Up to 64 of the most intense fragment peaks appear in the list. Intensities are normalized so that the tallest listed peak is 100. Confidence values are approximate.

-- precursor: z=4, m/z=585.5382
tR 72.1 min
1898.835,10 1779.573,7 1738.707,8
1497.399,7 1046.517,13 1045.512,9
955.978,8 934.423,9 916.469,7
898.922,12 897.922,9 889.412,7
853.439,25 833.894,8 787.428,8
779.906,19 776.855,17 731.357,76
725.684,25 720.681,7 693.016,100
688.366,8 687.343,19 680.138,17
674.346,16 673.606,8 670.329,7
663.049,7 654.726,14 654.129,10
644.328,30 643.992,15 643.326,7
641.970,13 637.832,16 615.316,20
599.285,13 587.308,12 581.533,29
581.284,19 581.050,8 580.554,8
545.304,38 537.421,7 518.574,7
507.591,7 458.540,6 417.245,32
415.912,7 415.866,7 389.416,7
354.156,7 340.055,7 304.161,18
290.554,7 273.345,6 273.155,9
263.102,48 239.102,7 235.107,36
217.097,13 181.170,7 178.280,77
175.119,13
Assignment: FDFSHFGQVTKEELEQIER
Chance of being right: 0.99
Other contenders: none
Elemental formula: C105H155N27O34
Precursor mass error: +0.3 ppm
Matched intensity: 57%
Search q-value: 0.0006
Protein: Alanine--tRNA ligase (alaS, O34526)
Location: 598-616
Protein's organism: Bacillus subtilis
Order taken from the database: S4-H5, G7-V9
Assignments: 175.119: y1; 235.107: a2; 263.102: b2; 273.155: y4(2+); 304.161: y2; 417.245: y3; 545.304: y4; 581.284: prec-17(4+); 581.533: prec-17(4+) 13C; 587.308: y9(2+); 637.832: y10(2+); 643.992: y16(3+); 644.328: y16(3+) 13C; 674.346: y5; 693.016: y17(3+); 731.357: y18(3+); 776.855: b13(2+); 779.906: y13(2+); 787.428: y6; 853.439: y14(2+); 889.412: b15-17(2+); 897.922: b15(2+); 916.469: y7; 1045.512: y8

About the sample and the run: The analysed material came from Bacillus subtilis subsp. subtilis str. 168. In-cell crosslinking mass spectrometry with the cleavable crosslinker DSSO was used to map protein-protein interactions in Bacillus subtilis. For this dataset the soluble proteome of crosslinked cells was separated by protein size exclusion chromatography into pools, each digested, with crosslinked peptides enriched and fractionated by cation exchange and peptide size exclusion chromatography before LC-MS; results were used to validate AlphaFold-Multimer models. Sample conditions: strain: 168; material: cells, soluble proteome; treatment: in-cell crosslinking with DSSO; extract: crosslinked peptides enriched by cation exchange and size exclusion chromatography. Digestion of the proteins employed trypsin. The instrument used was Orbitrap Fusion Lumos.